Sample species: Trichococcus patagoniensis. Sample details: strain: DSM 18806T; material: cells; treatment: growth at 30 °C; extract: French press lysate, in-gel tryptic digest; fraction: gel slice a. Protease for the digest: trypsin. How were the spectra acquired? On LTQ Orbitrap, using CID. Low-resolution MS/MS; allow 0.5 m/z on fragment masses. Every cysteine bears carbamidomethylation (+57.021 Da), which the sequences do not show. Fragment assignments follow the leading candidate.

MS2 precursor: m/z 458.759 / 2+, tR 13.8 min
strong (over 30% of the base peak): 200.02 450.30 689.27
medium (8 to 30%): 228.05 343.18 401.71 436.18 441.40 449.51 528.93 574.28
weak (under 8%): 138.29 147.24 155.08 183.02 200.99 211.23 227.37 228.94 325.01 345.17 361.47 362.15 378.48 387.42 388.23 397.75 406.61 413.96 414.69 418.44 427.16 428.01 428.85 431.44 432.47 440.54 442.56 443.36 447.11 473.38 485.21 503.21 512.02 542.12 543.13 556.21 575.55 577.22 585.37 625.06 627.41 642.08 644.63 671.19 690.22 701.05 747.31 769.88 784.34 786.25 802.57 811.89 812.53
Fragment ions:
689.27  y(6)
200.02  a(2)
228.05  b(2)
574.28  y(5)
449.51  precursor-H2O^2+
401.71  y(7)^2+
343.18  b(3)
388.23  y(3)
671.19  y(6)-H2O
690.22  y(6) 13C
642.08  b(6)
503.21  y(4)
512.02  b(5)-NH3
Hits: {"NLDADLKK": "99%"}
Calculated monoisotopic mass: 915.5025 Da | Bond coverage: 6 of 7 | Source protein: ATP-dependent Clp protease ATP-binding subunit ClpE (C8U37_10190, A0A2T5IR01) | Measured neutral mass: 915.503 Da | Order taken from the database: none